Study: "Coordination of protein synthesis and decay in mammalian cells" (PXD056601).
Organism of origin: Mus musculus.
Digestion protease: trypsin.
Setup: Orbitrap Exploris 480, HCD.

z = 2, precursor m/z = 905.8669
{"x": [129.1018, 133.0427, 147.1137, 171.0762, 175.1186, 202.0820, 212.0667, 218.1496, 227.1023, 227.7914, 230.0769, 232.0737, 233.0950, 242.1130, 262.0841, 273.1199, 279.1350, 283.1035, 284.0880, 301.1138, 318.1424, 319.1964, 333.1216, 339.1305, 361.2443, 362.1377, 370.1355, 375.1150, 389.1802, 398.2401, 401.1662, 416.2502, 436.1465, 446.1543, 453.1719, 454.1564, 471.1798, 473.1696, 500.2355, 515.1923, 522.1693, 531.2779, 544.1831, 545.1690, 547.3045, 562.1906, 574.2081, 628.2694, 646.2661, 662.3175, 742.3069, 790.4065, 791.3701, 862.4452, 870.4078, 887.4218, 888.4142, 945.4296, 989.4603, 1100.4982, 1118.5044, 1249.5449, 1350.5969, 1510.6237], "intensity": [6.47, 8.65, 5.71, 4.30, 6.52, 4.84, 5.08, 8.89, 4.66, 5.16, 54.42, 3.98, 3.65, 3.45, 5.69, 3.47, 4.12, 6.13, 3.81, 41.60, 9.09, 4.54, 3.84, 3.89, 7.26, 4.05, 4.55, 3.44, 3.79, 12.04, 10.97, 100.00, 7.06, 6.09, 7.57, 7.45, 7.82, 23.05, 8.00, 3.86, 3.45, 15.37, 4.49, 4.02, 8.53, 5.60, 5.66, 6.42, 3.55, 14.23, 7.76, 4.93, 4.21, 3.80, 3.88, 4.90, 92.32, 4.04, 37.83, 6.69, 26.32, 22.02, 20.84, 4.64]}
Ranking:
1) DNAC(cam)TMETPEMDPTAK, 0.99
Molecular formula: C71H115N19O30S3; Theoretical neutral mass: 1809.7219 Da; Error: -1.5 ppm; Intensity explained: 77%; Backbone bonds with an ion: 13 of 15; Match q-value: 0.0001; Protein: AHNAK nucleoprotein 2 (Ahnak2, A0A7N9VR94); Organism: Mus musculus; Precursor neutral mass: 1809.719 Da
Identified fragments: y1-H2O+ (129.10); Imm-C(cam) (133.04); y1+ (147.11); a2+ (202.08); b2-H2O+ (212.07); y2+ (218.15); internal PE (227.10); b2+ (230.08); internal AC(cam) (232.07); internal TM (233.10); internal C(cam)T (262.08); a3+ (273.12); b3-H2O+ (283.10); b3-NH3+ (284.09); b3+ (301.11); y3+ (319.20); internal AC(cam)T (333.12); internal TME (362.14); y4-H2O+ (398.24); y4+ (416.25); internal PEMD (473.17); internal C(cam)TME (522.17); y5+ (531.28); b5-H2O+ (544.18); b5-NH3+ (545.17); b5+ (562.19); y6+ (662.32); y8-H2O+ (870.41); y8+ (888.41); y9+ (989.46); y10-H2O+ (1100.50); y10+ (1118.50); y11+ (1249.54); y12+ (1350.60); y13+ (1510.62)